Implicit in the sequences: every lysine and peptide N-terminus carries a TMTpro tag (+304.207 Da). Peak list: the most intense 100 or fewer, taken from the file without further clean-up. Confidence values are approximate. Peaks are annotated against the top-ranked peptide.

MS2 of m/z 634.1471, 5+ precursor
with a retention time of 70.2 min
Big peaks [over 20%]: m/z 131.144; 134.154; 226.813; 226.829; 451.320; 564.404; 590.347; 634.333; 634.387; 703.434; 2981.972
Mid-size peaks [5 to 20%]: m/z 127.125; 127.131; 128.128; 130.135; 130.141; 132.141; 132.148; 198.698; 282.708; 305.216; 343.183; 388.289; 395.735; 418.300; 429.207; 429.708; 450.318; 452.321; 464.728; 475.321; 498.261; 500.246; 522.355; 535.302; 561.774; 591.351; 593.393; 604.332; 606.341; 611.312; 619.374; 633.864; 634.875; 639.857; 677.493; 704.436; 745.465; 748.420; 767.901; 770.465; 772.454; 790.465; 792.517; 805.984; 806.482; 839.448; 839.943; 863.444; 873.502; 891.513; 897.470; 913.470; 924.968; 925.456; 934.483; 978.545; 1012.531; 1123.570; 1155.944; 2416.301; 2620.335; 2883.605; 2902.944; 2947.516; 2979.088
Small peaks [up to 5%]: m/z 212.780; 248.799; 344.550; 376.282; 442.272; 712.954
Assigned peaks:
* 451.320 = y(1)+
* 564.404 = y(2)+
* 282.708 = y(2)++
* 677.493 = y(3)+
* 792.517 = y(4)+
* 712.954 = y(7)++
* 770.465 = y(8)++
* 805.984 = y(9)++
* 418.300 = b(1)+
* 475.321 = b(2)+
* 590.347 = b(3)+
* 703.434 = b(4)+
* 790.465 = b(5)+
* 891.513 = b(6)+
* 978.545 = b(7)+
* 1123.570 = b(16)++
* 772.454 = b(5)-H2O+
* 873.502 = b(6)-H2O+
* 619.374 = int. DAK
* 748.420 = int. DAKE
* 305.216 = intact tag
* 127.125 = reporter
* 127.131 = reporter
* 128.128 = reporter
* 130.135 = reporter
* 130.141 = reporter
* 131.144 = reporter
* 132.141 = reporter
* 132.148 = reporter
* 134.154 = reporter
* 452.321 = y(1)+ M+1
* 591.351 = b(3)+ M+1
* 704.436 = b(4)+ M+1
* 806.482 = y(9)++ M+1
Candidates:
- IGDISTSNEM[+15.9949]STADAKEDLIK [firm]
Precursor error: +3.0 ppm
Share of listed intensity explained: 52%
Bonds covered: 15 of 20
Measured neutral mass: 3165.699 Da

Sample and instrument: Proteins were cut into peptides with trypsin. Spectra from Orbitrap Fusion Lumos.